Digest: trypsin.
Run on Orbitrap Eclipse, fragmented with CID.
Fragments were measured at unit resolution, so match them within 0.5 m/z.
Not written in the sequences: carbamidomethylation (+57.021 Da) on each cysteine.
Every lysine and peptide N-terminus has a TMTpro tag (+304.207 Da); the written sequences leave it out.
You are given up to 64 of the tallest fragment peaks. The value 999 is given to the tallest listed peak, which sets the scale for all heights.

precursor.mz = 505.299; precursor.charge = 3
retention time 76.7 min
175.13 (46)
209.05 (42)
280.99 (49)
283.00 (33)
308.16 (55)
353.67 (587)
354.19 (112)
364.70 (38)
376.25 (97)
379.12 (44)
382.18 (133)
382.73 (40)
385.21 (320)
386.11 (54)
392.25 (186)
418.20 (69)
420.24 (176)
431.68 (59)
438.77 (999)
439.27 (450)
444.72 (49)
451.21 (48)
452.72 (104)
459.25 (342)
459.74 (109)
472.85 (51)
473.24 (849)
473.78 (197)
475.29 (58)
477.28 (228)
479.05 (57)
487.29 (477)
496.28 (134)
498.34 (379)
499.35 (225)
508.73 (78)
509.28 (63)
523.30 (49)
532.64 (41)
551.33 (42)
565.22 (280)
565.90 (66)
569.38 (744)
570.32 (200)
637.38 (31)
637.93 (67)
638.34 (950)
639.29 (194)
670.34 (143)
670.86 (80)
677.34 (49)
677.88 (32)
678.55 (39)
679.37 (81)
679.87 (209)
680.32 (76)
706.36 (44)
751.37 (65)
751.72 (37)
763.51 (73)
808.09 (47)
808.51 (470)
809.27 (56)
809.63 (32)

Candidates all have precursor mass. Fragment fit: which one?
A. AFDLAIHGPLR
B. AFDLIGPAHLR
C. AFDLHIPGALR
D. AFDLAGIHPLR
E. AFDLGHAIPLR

E - AFDLGHAIPLR. Tally of matched b and y ions: 13 for A, 11 for B, 13 for C, 13 for D and 19 for E.

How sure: 99%
Fragment annotation: 175.13 = y1; 353.67 = y6^2; 376.25 = b1; 382.18 = y7^2; 385.21 = y3; 386.11 = y3 M+1; 438.77 = y8^2; 473.24 = b6^2; 496.28 = y9^2; 498.34 = y4; 523.30 = b2; 565.22 = b8^2; 569.38 = y5; 570.32 = y5 M+1; 638.34 = b3; 639.29 = b3 M+1; 670.34 = b10^2; 706.36 = y6; 751.37 = b4; 763.51 = y7; 808.51 = b5